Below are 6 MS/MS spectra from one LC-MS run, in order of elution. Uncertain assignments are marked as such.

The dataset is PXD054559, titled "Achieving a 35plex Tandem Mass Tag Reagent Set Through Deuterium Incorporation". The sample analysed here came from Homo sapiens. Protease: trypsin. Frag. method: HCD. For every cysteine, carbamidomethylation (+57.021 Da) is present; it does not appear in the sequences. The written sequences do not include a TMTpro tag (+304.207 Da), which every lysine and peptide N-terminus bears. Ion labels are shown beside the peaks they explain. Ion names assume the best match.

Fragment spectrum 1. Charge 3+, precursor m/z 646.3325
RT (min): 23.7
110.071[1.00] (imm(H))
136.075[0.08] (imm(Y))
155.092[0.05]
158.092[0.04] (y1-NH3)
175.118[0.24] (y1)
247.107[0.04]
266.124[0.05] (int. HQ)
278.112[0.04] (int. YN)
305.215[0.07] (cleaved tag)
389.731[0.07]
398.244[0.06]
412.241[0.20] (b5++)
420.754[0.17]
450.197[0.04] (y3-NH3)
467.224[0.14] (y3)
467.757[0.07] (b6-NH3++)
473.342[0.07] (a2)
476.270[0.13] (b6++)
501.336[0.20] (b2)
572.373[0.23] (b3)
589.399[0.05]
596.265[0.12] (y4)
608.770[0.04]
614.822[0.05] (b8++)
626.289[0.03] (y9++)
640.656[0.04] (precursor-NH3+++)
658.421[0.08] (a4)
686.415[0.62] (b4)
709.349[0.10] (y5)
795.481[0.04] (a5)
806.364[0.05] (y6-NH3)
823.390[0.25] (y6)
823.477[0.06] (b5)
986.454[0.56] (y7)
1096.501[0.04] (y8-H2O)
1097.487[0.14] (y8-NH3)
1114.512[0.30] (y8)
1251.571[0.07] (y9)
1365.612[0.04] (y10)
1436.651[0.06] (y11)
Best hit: PVANHQYNIEYER
Conf.: 0.99

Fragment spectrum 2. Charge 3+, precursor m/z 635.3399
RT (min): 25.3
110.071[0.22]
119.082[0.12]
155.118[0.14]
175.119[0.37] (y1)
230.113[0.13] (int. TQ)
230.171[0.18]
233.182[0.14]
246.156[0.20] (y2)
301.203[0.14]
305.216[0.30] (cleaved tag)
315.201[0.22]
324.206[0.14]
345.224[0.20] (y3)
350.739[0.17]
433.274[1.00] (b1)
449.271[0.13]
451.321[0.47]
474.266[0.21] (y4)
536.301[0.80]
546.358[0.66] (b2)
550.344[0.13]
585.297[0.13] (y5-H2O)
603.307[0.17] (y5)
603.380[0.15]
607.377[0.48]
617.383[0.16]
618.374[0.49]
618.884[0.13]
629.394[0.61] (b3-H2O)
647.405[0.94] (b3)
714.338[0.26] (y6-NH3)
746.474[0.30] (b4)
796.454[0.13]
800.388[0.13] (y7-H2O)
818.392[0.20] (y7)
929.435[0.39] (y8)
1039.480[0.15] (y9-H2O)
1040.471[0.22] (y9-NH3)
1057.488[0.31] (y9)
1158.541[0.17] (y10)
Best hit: QLTVTQQ(-17.03)SQEEVAR
Conf.: 0.50
Next best: QLTVTQ(-17.03)QSQEEVAR - 0.20; another sequence or form - 0.30

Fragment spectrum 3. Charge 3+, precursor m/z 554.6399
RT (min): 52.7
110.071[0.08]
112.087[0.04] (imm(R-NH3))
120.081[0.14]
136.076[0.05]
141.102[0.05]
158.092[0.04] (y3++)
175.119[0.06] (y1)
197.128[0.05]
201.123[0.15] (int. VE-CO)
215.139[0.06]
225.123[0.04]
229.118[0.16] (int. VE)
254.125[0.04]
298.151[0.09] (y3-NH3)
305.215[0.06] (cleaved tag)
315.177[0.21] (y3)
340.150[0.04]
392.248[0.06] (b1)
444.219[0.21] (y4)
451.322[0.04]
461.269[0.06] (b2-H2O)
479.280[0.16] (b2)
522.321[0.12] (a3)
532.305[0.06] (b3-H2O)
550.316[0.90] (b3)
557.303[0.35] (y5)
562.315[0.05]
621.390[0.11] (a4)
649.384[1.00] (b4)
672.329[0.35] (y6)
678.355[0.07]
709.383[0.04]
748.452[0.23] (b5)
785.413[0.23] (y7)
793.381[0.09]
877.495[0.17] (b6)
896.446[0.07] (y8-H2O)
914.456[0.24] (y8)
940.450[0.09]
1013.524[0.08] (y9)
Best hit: SSAVVELDLEGT(-18.01)R
Conf.: 0.85
Next best: another sequence or form - 0.15

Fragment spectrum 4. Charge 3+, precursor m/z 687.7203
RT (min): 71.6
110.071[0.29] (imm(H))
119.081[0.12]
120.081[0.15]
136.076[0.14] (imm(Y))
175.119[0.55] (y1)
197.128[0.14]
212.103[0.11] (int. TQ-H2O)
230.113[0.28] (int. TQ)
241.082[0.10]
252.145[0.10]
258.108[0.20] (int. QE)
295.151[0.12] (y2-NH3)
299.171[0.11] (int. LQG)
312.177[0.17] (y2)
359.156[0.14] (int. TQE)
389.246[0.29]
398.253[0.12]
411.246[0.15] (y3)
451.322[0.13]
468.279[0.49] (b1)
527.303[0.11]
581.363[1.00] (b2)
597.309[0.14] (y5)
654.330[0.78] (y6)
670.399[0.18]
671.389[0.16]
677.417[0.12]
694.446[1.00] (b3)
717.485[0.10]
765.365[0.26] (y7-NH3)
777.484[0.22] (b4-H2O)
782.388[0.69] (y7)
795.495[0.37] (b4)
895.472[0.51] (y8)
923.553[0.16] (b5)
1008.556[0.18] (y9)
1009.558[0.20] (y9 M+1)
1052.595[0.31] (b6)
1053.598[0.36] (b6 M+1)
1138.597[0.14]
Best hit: YLLTQELLQGGEVHR with an M+1 precursor
Conf.: 0.99

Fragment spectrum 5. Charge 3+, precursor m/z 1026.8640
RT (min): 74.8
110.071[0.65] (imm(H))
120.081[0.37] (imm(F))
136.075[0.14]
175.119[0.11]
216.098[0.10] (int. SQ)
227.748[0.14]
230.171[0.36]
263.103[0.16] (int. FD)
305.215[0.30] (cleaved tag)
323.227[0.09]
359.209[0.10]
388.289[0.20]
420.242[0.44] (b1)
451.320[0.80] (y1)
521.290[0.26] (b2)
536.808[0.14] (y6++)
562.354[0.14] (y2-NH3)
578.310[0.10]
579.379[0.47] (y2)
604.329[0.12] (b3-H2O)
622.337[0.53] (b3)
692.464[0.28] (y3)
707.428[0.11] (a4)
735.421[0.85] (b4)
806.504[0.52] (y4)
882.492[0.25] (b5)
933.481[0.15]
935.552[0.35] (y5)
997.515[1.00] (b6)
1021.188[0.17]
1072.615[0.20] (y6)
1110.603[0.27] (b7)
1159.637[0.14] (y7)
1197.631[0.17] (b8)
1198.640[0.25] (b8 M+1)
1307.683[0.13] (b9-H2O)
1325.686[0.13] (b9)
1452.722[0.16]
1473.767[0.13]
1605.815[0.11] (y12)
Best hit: DTTLFDLSQFGSSNTSHENLQK with an M+1 precursor
Conf.: 0.90

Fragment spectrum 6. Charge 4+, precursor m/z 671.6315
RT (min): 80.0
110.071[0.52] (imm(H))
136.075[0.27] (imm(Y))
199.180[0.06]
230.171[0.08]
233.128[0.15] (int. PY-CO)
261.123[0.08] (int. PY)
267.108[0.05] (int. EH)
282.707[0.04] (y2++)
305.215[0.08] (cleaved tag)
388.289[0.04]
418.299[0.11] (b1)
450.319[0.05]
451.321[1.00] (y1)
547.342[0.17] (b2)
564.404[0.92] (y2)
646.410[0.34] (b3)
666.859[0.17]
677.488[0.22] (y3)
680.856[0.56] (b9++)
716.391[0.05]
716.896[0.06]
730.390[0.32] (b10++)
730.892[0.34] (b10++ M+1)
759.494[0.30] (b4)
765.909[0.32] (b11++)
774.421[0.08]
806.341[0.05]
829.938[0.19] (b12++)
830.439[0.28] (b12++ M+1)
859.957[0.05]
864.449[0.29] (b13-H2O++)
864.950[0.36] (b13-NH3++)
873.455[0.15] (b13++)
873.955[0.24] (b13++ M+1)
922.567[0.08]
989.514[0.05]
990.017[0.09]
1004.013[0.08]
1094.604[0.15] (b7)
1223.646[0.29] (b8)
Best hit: IEVLYGDEHVAQSPYILK with an M+1 precursor
Conf.: 0.99